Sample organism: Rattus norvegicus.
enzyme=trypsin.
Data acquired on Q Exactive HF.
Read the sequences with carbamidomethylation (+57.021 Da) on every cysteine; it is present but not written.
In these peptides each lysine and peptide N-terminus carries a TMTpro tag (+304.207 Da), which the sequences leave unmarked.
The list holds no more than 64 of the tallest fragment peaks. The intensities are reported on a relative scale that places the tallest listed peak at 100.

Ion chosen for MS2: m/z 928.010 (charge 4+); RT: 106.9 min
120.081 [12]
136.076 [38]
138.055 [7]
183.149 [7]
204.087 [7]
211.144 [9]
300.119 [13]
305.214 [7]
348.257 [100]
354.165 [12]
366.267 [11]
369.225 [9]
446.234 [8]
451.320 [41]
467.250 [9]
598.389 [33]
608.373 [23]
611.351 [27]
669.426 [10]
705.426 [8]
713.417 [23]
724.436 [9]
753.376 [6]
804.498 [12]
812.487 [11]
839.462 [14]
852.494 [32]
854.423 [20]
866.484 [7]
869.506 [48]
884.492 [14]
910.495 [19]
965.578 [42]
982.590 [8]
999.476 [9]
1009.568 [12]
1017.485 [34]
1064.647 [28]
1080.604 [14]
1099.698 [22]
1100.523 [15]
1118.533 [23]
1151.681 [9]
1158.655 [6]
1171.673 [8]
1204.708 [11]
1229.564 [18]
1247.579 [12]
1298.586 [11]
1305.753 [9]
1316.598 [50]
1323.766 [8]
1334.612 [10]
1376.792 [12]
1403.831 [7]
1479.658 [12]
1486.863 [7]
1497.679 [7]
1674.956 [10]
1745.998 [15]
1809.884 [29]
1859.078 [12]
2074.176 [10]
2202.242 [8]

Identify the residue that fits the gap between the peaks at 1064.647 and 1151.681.
The two peaks differ by 87.034; this matches serine (S), residue mass 87.032.

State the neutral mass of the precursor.
Take the m/z, subtract 1.00728, multiply what remains by 4, and you get 3708.011 Da.

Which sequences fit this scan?
GFVPFLVSATAGTTVYGAFDPLLAVADICK
Probability correct: 0.99

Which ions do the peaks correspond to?
965.578 = b6, 451.320 = y1, 136.076 = Y immonium, 852.494 = b5, 1064.647 = b7, 611.351 = y2, 608.373 = b3, 910.495 = y5, 839.462 = y4, 1080.604 = y7, 1376.792 = b11-18, 120.081 = F immonium, 1009.568 = y6, 1204.708 = b9-18, 1305.753 = b10-18, 724.436 = y3, 1151.681 = b8, 1323.766 = b10, 705.426 = b4, 305.214 = intact tag, 1403.831 = y10

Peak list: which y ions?
y1, y2, y3, y4, y5, y6, y7 and y10.